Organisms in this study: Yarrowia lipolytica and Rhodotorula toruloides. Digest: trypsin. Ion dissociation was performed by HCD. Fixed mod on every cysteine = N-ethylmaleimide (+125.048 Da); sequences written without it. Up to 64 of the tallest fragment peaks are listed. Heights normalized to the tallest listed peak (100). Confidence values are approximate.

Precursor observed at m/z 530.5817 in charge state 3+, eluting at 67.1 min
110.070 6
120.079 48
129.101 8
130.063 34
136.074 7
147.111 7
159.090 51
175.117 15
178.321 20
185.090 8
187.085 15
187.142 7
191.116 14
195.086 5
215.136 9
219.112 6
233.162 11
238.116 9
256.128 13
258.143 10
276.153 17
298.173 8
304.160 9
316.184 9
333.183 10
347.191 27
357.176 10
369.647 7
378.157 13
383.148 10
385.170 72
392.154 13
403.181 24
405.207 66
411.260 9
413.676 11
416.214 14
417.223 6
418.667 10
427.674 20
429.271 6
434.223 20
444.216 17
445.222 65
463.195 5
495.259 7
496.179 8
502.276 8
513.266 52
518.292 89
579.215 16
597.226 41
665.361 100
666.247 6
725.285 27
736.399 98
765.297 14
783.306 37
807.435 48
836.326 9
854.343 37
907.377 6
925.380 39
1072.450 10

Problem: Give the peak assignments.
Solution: 110.070 [immonium H], 120.079 [immonium F], 159.090 [immonium W], 175.117 [y1], 191.116 [internal AF-CO], 195.086 [b2], 219.112 [internal AF], 304.160 [y2], 333.183 [y5++], 383.148 [b7-H2O++], 392.154 [b7++], 405.207 [y3], 418.667 [b8-H2O++], 427.674 [b8++], 463.195 [b9++], 496.179 [b5], 518.292 [y4], 579.215 [b6-H2O], 597.226 [b6], 665.361 [y5], 736.399 [y6], 765.297 [b7-H2O], 783.306 [b7], 807.435 [y7], 836.326 [b8-H2O], 854.343 [b8], 907.377 [b9-H2O], 925.380 [b9], 1072.450 [b10]

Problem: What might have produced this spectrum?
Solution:
  GHGEDTWAAFLTER	99%

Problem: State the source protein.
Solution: RHTO0S03e12024g1_1 (RHTO0S_03e12024g, A0A061AM98, Rhodotorula toruloides), residues 562 to 575; number of other genes with the same peptide: 2.

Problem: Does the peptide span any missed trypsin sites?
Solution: Missed cleavages: none.

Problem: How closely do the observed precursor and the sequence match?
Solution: The mass error is -2.4 ppm, as the calculated m/z is 530.5829.